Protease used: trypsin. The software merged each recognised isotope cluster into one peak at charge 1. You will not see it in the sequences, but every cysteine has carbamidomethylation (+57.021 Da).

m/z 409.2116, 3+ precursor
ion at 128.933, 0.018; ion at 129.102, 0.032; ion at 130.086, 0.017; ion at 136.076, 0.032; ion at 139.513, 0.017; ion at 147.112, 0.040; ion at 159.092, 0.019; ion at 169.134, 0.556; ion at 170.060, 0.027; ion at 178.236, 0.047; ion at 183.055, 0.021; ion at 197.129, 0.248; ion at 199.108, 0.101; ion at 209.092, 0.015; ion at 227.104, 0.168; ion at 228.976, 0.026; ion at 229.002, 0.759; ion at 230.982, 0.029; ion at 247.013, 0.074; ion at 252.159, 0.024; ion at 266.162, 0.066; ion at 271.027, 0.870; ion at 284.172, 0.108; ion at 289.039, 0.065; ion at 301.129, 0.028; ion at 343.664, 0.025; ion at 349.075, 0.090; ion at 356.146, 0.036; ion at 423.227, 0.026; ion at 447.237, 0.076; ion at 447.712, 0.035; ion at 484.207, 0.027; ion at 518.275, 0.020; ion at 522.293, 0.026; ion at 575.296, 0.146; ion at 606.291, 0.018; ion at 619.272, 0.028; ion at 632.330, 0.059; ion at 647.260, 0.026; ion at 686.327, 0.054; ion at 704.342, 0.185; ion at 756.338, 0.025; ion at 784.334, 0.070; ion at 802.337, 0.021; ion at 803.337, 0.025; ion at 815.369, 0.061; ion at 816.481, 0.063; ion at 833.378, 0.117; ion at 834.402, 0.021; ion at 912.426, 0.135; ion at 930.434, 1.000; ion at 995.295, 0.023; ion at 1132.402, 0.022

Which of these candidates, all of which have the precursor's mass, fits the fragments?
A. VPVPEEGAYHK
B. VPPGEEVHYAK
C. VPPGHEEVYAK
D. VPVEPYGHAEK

A fits best. Per candidate, the matched b and y ions number 10 for A, 3 for B, 2 for C and 5 for D.

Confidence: very high
Ion assignments: {"930.434": "y8", "169.134": "a2", "197.129": "b2", "704.342": "y6", "227.104": "internal PE", "575.296": "y5", "912.426": "y8-H2O", "833.378": "y7", "284.172": "y2", "199.108": "internal PE-CO", "447.237": "y3", "266.162": "y2-H2O", "815.369": "y7-H2O", "686.327": "y6-H2O", "147.112": "y1", "356.146": "internal PEE", "129.102": "y1-H2O", "136.076": "imm. Y", "301.129": "internal YH", "484.207": "internal PEEGA", "522.293": "b5", "423.227": "internal PVPE", "343.664": "y6-H2O++", "518.275": "y4", "130.086": "y1-NH3", "209.092": "internal PE-H2O"}